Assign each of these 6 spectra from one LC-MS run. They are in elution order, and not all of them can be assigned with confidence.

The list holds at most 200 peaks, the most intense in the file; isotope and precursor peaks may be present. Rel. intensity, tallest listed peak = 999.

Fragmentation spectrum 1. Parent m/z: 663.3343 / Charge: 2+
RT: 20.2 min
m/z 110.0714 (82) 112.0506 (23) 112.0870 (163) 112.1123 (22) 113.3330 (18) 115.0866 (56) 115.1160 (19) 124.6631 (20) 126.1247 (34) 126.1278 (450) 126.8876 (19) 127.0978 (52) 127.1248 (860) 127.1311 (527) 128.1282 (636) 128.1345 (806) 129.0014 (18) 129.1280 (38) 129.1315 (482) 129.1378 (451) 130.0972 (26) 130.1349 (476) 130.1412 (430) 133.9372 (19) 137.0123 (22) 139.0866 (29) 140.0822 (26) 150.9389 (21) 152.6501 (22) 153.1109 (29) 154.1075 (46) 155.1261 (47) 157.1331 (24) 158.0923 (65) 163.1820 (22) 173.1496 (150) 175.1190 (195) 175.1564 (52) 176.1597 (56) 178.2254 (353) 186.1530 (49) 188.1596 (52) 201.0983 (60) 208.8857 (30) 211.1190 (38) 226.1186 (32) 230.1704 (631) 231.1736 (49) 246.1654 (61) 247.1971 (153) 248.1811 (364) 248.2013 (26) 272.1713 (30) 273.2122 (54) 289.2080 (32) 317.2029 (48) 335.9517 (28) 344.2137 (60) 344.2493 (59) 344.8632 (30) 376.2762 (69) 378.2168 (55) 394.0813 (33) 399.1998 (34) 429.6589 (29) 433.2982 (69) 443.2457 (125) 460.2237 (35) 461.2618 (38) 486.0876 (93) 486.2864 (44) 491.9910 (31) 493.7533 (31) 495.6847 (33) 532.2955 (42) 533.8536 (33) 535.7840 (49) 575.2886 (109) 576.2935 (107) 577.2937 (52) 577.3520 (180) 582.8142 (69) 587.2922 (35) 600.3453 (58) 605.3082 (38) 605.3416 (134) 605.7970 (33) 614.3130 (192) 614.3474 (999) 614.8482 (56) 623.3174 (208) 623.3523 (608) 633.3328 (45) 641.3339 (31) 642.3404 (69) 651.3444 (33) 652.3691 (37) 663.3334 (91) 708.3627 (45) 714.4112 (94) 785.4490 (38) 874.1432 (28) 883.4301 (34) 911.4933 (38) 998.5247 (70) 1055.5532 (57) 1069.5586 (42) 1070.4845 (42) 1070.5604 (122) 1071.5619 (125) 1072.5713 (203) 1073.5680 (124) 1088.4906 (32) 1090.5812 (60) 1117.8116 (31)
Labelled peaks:
376.2762	y1 +K(tmt)
433.2982	y2 +G
577.3520	y4 +GS
714.4112	y5 +H
785.4490	y6 +A
317.2029	b1 +(tmt)-S
911.4933	y8-H3PO4
443.2457	b3-H3PO4
651.3444	b5-H3PO4
708.3627	b6-H3PO4
289.2080	a1
614.3474	precursor-H3PO4++
663.3334	precursor++
110.0714	immonium H
230.1704	cleaved tag
126.1247	tag reporter
126.1278	tag reporter
127.1248	tag reporter
127.1311	tag reporter
128.1282	tag reporter
128.1345	tag reporter
129.1280	tag reporter
129.1315	tag reporter
129.1378	tag reporter
130.1349	tag reporter
130.1412	tag reporter
231.1736	cleaved tag M+1
614.8482	precursor-H3PO4++ M+1
Proposed sequence: (tmt)-SGS(ph)AHGSGK(tmt) - 0.95

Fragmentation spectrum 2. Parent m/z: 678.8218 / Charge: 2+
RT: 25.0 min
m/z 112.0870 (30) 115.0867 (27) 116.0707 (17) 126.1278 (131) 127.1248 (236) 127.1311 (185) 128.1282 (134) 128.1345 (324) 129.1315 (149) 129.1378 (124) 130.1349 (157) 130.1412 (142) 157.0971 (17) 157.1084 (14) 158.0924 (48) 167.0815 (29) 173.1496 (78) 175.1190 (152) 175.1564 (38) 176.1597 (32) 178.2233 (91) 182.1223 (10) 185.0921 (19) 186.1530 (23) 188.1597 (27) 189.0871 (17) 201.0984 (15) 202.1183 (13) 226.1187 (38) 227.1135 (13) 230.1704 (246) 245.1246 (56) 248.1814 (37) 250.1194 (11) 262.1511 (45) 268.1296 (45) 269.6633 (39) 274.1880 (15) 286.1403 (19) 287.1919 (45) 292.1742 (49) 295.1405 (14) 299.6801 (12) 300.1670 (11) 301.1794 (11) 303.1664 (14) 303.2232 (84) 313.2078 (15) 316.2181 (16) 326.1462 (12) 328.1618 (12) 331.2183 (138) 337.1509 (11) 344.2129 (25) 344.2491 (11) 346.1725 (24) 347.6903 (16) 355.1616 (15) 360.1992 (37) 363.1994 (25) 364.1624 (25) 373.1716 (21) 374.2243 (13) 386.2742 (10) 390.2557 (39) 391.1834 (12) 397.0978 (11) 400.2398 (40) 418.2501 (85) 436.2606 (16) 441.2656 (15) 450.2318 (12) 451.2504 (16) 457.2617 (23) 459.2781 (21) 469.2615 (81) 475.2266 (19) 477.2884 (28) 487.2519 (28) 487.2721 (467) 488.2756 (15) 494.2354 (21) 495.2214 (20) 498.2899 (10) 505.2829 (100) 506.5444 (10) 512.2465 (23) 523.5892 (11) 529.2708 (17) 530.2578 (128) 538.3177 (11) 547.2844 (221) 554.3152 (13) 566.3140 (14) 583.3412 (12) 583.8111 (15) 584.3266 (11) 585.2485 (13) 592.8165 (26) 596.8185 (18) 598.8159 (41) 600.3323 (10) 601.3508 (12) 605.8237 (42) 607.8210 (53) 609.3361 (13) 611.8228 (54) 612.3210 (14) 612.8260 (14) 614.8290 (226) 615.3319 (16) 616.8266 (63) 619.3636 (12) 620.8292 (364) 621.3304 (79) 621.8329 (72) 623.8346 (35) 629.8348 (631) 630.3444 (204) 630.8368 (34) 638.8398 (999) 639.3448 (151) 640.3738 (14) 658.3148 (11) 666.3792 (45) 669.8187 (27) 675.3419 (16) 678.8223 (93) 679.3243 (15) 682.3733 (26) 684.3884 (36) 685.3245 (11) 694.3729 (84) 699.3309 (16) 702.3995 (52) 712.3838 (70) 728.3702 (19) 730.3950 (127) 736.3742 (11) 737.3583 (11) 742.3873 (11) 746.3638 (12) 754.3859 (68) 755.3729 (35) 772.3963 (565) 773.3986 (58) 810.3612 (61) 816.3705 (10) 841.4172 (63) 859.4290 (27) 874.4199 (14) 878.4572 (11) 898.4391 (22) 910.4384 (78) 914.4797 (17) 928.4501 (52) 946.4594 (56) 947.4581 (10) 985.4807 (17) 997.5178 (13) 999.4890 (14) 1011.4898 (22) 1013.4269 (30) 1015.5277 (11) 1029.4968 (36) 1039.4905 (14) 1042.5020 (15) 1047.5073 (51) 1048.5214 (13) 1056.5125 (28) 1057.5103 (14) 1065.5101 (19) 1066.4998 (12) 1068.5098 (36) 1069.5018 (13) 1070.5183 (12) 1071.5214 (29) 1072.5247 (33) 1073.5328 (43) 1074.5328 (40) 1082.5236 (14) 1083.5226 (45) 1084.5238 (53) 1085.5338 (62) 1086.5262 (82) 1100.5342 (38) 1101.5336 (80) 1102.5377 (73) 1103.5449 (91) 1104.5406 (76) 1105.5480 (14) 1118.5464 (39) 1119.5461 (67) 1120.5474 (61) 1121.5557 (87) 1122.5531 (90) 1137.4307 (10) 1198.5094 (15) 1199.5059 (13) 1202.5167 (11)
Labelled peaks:
175.1190	y1 +R
262.1511	y2 +S
363.1994	y3 +T
450.2318	y4 +S
547.2844	y5 +P
675.3419	y6 +Q
772.3963	y7 +P
331.2183	b1 +(tmt)-T
418.2501	b2 +S
585.2485	b3 +S(ph)
810.3612	b5 +PQ
157.1084	y1-H2O
158.0924	y1-NH3
245.1246	y2-NH3
346.1725	y3-NH3
529.2708	y5-H2O
530.2578	y5-NH3
658.3148	y6-NH3
754.3859	y7-H2O
755.3729	y7-NH3
841.4172	y8-H3PO4
928.4501	y9-H3PO4
400.2398	b2-H2O
487.2721	b3-H3PO4
584.3266	b4-H3PO4
712.3838	b5-H3PO4
997.5178	b8-H3PO4
303.2232	a1
390.2557	a2
629.8348	precursor-H3PO4++
669.8187	precursor-H2O++
678.8223	precursor++
268.1296	PST-H2O internal
286.1403	PST internal
373.1716	PSTS internal
112.0870	immonium R-NH3
230.1704	cleaved tag
126.1278	tag reporter
127.1248	tag reporter
127.1311	tag reporter
128.1282	tag reporter
128.1345	tag reporter
129.1315	tag reporter
129.1378	tag reporter
130.1349	tag reporter
130.1412	tag reporter
488.2756	b3-H3PO4 M+1
679.3243	precursor++ M+1
773.3986	y7 M+1
Proposed sequence: (tmt)-TSS(ph)PQPSTSR - 0.95

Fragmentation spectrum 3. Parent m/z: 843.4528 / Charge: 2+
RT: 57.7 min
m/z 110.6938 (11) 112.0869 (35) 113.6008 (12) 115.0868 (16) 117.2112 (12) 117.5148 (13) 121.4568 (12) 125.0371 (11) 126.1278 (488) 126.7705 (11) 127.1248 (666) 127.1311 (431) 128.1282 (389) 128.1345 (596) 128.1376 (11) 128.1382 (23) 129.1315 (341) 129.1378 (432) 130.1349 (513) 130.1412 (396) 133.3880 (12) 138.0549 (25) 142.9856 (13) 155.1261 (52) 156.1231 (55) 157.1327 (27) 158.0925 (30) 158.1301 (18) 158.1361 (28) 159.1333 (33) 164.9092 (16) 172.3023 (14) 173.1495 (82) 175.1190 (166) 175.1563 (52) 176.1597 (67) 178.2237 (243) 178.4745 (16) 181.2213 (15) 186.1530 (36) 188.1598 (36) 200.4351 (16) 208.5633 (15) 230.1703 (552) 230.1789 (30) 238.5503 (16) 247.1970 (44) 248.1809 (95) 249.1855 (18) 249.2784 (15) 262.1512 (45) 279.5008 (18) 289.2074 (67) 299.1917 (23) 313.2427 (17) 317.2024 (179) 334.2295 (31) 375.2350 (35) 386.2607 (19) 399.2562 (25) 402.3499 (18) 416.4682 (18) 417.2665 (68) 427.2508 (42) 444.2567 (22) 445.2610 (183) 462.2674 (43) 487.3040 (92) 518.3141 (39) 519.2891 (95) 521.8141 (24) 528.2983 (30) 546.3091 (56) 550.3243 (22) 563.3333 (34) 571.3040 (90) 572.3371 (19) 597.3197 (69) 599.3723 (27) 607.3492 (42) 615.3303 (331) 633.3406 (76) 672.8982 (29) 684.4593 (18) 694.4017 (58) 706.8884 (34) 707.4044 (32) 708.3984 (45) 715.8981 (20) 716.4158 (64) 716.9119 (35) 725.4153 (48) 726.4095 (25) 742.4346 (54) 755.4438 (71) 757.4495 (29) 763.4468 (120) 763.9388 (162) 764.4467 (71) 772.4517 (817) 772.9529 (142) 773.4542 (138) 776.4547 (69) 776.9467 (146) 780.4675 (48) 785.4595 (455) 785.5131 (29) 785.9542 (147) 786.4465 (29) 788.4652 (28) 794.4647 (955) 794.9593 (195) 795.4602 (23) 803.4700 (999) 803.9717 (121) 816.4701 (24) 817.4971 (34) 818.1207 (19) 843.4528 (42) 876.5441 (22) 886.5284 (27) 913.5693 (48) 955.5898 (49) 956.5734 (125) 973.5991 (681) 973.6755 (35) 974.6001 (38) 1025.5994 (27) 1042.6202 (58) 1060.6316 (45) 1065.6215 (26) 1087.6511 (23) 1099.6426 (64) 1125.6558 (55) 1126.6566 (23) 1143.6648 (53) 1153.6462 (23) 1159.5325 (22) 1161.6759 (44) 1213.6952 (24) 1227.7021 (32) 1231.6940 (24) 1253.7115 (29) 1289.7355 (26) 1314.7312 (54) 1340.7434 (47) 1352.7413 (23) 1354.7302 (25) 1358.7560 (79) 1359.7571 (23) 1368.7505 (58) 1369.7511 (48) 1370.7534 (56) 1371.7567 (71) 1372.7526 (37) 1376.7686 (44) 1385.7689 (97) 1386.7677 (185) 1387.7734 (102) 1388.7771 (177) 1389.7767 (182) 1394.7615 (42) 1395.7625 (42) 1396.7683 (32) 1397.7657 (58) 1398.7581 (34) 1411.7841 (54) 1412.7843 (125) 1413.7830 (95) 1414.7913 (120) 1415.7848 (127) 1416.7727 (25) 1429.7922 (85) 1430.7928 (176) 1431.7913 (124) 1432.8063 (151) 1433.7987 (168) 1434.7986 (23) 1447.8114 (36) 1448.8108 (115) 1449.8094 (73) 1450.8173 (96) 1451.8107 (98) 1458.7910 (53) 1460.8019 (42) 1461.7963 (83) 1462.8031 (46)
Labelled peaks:
175.1190	y1 +R
262.1512	y2 +S
375.2350	y3 +L
462.2674	y4 +S
519.2891	y5 +G
876.5441	y6 +K(tmt)
973.5991	y7 +P
487.3040	y7++
317.2024	b1 +(tmt)-S
445.2610	b2 +Q
546.3091	b3 +T
158.0925	y1-NH3
444.2567	y4-H2O
955.5898	y7-H2O
956.5734	y7-NH3
1042.6202	y8-H3PO4
521.8141	y8-H3PO4++
1143.6648	y9-H3PO4
572.3371	y9-H3PO4++
427.2508	b2-H2O
528.2983	b3-H2O
615.3303	b4-H3PO4
1213.6952	b8-H3PO4
607.3492	b8-H3PO4++
707.4044	b10-H3PO4++
289.2074	a1
417.2665	a2
518.3141	a3
794.4647	precursor-H3PO4++
843.4528	precursor++
599.3723	PK(tmt)GS internal
112.0869	immonium R-NH3
230.1703	cleaved tag
126.1278	tag reporter
127.1248	tag reporter
127.1311	tag reporter
128.1282	tag reporter
128.1345	tag reporter
128.1376	tag reporter
128.1382	tag reporter
129.1315	tag reporter
129.1378	tag reporter
130.1349	tag reporter
130.1412	tag reporter
794.9593	precursor-H3PO4++ M+1
795.4602	precursor-H3PO4++ M+2
974.6001	y7 M+1
Proposed sequence: (tmt)-SQTS(ph)PK(tmt)GSLSR - 0.98

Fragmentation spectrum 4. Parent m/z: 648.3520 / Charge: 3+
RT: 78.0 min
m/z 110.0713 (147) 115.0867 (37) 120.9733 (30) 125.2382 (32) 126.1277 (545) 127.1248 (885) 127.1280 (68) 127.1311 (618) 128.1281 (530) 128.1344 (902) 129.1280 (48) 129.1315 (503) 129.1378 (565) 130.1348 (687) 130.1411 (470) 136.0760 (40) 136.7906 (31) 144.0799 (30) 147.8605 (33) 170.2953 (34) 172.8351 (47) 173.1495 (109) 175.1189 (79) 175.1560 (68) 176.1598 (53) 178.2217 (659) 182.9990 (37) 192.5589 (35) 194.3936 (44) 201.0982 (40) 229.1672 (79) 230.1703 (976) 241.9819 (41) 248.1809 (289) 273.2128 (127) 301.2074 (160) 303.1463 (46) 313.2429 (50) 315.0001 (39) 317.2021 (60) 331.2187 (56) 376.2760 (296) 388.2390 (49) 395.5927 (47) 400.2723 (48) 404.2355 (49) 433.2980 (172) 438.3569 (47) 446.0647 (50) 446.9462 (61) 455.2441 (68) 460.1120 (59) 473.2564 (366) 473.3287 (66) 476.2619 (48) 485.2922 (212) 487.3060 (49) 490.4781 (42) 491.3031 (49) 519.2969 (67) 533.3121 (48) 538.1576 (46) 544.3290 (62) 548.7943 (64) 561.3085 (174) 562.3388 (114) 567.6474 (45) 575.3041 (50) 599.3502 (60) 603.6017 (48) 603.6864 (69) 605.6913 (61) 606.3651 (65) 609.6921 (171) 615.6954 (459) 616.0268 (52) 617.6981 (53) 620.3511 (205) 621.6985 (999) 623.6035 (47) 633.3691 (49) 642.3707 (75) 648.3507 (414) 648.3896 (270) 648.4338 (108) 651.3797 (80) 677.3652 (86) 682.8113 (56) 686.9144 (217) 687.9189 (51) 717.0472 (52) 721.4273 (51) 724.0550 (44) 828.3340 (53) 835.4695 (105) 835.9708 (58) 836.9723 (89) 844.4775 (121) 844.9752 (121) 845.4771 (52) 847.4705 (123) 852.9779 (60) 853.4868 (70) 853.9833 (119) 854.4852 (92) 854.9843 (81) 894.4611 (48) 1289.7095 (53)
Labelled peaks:
376.2760	y1 +K(tmt)
433.2980	y2 +G
562.3388	y3 +E
677.3652	y4 +D
847.4705	y6 +AV
686.9144	y9++ +PAK(tmt)
317.2021	b1 +(tmt)-S
404.2355	b2 +S
548.7943	b6++
544.3290	y3-H2O
721.4273	y10-H3PO4++
473.2564	b3-H3PO4
575.3041	b7-H2O++
642.3707	b9-H3PO4++
615.6954	precursor-H3PO4+++
648.3507	precursor+++
230.1703	cleaved tag
126.1277	tag reporter
127.1248	tag reporter
127.1280	tag reporter
127.1311	tag reporter
128.1281	tag reporter
128.1344	tag reporter
129.1280	tag reporter
129.1315	tag reporter
129.1378	tag reporter
130.1348	tag reporter
130.1411	tag reporter
616.0268	precursor-H3PO4+++ M+1
Proposed sequence: (tmt)-SSS(ph)PAK(tmt)AVDEGK(tmt) - 0.99

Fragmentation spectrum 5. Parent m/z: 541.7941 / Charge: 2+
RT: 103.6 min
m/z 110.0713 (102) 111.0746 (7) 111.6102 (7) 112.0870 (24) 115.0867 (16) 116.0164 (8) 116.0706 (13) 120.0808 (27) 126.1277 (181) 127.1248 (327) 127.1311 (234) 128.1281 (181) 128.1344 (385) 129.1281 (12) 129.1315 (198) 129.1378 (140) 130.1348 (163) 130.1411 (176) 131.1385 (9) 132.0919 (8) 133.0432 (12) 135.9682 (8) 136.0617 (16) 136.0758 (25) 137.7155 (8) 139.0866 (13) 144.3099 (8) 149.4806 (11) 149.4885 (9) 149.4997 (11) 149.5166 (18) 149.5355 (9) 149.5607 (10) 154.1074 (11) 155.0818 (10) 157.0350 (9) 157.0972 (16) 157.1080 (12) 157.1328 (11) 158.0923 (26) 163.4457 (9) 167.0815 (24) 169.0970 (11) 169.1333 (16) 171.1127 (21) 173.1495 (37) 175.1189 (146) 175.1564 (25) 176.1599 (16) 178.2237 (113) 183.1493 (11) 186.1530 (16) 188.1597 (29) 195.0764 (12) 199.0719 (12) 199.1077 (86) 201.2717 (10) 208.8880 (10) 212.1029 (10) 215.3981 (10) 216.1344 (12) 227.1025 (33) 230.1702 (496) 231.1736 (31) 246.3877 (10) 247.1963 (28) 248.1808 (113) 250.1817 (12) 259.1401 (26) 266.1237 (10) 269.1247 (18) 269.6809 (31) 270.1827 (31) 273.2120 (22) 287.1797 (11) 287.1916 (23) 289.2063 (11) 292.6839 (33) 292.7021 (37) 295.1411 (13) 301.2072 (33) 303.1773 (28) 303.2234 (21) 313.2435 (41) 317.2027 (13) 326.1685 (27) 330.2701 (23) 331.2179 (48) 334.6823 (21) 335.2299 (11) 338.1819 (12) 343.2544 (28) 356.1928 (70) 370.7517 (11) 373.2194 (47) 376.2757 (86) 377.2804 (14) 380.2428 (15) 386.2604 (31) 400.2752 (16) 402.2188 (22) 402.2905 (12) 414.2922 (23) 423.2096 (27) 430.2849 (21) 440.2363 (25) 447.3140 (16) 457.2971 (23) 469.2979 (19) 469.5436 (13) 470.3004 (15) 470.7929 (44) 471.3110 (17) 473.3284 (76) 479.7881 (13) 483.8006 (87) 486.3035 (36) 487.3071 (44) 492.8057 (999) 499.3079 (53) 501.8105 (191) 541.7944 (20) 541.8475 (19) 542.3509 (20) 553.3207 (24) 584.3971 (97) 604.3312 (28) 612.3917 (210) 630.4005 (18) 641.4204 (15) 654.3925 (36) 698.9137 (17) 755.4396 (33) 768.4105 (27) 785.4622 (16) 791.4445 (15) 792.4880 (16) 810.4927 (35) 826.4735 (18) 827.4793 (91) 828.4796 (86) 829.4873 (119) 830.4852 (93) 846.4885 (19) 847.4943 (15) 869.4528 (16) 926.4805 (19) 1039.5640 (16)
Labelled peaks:
175.1189	y1 +R
373.2194	y3 +PT
486.3035	y4 +L
331.2179	b1 +(tmt)-T
430.2849	b2 +V
157.1080	y1-H2O
158.0923	y1-NH3
259.1401	y2-NH3
356.1928	y3-NH3
654.3925	y6-H3PO4
499.3079	b3-H3PO4
612.3917	b4-H3PO4
810.4927	b6-H3PO4
303.2234	a1
402.2905	a2
492.8057	precursor-H3PO4++
541.7944	precursor++
112.0870	immonium R-NH3
230.1702	cleaved tag
126.1277	tag reporter
127.1248	tag reporter
127.1311	tag reporter
128.1281	tag reporter
128.1344	tag reporter
129.1281	tag reporter
129.1315	tag reporter
129.1378	tag reporter
130.1348	tag reporter
130.1411	tag reporter
131.1385	tag reporter
231.1736	cleaved tag M+1
Proposed sequence: (tmt)-TVS(ph)LPTR - 0.99

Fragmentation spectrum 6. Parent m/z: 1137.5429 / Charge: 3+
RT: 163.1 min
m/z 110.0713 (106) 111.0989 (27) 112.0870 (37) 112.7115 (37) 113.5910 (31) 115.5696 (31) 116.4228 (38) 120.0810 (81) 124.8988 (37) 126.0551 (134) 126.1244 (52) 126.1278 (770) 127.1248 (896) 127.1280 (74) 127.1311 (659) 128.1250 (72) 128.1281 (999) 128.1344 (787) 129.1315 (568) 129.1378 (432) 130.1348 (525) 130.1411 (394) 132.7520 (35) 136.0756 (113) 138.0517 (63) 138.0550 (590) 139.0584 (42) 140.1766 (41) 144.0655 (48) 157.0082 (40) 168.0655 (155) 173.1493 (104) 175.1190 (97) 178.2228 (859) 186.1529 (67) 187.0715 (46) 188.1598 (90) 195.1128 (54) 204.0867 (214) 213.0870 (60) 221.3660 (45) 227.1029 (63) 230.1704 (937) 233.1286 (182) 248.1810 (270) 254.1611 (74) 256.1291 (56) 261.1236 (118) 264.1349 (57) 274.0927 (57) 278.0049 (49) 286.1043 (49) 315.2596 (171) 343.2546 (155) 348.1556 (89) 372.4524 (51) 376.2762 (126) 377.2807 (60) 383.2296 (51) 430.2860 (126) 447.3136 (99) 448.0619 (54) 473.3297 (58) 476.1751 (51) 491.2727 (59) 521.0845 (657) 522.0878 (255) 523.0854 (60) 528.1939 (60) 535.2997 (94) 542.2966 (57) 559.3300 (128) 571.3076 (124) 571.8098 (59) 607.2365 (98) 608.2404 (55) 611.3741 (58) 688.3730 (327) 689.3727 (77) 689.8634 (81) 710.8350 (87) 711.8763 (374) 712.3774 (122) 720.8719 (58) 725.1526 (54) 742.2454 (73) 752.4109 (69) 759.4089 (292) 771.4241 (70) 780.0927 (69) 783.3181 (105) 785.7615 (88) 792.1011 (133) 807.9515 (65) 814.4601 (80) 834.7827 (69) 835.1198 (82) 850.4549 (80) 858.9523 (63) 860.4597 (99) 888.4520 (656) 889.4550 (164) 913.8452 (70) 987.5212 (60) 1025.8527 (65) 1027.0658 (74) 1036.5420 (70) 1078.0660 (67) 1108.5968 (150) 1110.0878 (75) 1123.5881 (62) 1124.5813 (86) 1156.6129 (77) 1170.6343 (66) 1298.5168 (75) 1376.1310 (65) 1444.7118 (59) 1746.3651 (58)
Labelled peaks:
783.3181	y8
343.2546	b1 +(tmt)-L
430.2860	b2 +S
559.3300	b3 +E
688.3730	b4 +E
759.4089	b5 +A
888.4520	b6 +E
571.3076	b8++ +PR
1444.7118	b21++
1123.5881	b8-H2O
1124.5813	b8-NH3
711.8763	b11-H3PO4++
315.2596	a1
860.4597	a6
348.1556	PYS internal
607.2365	PYSSGD internal
814.4601	PSK(tmt)ASN internal
112.0870	immonium R-NH3
120.0810	immonium F
136.0756	immonium Y
230.1704	cleaved tag
126.1244	tag reporter
126.1278	tag reporter
127.1248	tag reporter
127.1280	tag reporter
127.1311	tag reporter
128.1250	tag reporter
128.1281	tag reporter
128.1344	tag reporter
129.1315	tag reporter
129.1378	tag reporter
130.1348	tag reporter
130.1411	tag reporter
571.8098	b8++ M+1
608.2404	PYSSGD internal M+1
689.3727	b4 M+1
712.3774	b11-H3PO4++ M+1
889.4550	b6 M+1
Proposed sequence: (tmt)-LSEEAEPRPTT(ph)PSK(tmt)ASNFFPYSSGDAS - 0.50 or (tmt)-LSEEAEPRPTTPSK(tmt)AS(ph)NFFPYSSGDAS - 0.30 or (tmt)-LSEEAEPRPT(ph)TPSK(tmt)ASNFFPYSSGDAS - 0.05
The site of the modification is ambiguous.

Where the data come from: Sample origin: Mus musculus. Phosphoproteomic comparison of IRE1 knockout mouse embryonic fibroblasts with knockout cells re-expressing HA-tagged IRE1, grown in 25 mM glucose medium. Biological replicates of both genotypes were TMT-labelled, pooled and analysed in a single multiplexed run after phosphopeptide enrichment. Sample conditions: strain: mouse embryonic fibroblasts; material: cells; medium: 25 mM glucose medium; extract: Fe-NTA phosphopeptide enrichment; mixed genotypes: IRE1 knockout and IRE1 knockout with IRE1-HA re-expression. The protein sample was treated with trypsin for digestion. For these measurements the instrument was Orbitrap Fusion Lumos and fragmentation was done by HCD.